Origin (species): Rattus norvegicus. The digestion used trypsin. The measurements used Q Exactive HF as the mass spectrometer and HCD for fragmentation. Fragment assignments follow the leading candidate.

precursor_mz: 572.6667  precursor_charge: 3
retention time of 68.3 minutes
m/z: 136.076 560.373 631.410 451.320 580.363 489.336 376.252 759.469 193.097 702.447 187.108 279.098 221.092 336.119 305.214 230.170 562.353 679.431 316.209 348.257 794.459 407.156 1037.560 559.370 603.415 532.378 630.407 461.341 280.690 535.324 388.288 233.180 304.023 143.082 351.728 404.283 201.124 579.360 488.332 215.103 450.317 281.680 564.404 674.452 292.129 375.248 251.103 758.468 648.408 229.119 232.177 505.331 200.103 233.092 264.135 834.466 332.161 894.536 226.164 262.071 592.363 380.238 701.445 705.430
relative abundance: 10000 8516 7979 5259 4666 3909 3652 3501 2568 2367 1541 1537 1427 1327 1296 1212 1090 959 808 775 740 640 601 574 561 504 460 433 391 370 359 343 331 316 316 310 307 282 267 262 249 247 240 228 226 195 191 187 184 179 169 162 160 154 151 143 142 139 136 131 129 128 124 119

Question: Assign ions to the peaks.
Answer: y1 +K(tmtpro) 451.32, y1^2 226.16, y2 +E 580.36, y3 +V 679.43, y4 +D 794.46, b1 +(tmtpro)-A 376.25, b2 +L 489.34, b3 +A 560.37, b4 +A 631.41, b5 +A 702.45, b6 +G 759.47, b8 +YD 1037.56, y2-H2O 562.35, y2-H2O^2 281.68, a1 348.26, a2 461.34, a3 532.38, a4 603.42, a5 674.45, int AA 143.08, int DV-CO 187.11, int GY-CO 193.10, int AAG 200.10, int VE-CO 201.12, int DV 215.10, int GY 221.09, int VE 229.12, int YD-CO 251.10, int YD 279.10, int AGY 292.13, int GYD 336.12, int AGYD 407.16, immonium Y 136.08, whole tag 305.21

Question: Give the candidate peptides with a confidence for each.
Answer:
1) (tmtpro)-ALAAAGYDVEK(tmtpro) [0.99]

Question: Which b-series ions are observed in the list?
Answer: b1, b2, b3, b4, b5, b6 and b8.

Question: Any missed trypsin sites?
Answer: Missed cleavages: none.

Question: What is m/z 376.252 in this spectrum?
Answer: m/z 376.252 is assigned as b1, that is, the first residue (A), charge 1+.

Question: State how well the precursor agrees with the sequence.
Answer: theoretical_mz=572.6656; error=+1.9 ppm.